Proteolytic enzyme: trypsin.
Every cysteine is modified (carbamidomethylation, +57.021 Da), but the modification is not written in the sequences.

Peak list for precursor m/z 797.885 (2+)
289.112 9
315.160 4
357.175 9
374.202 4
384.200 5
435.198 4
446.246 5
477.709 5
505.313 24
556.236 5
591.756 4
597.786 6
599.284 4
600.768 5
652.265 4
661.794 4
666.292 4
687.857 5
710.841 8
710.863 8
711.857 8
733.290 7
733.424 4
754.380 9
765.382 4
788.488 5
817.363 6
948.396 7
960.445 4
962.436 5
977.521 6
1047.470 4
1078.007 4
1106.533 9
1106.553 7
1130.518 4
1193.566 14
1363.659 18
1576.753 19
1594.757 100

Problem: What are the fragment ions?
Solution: {"b4": 289.112, "y4": 505.313, "b12-18^2+": 600.768, "b13-18^2+": 666.292, "y13^2+": 710.841, "b8": 733.290, "y6": 733.424, "y9": 1106.533, "y10": 1193.566, "y12": 1363.659, "precursor": 1594.757}

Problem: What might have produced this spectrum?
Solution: SSGGLSEDEIDKMVK (prob. 99%)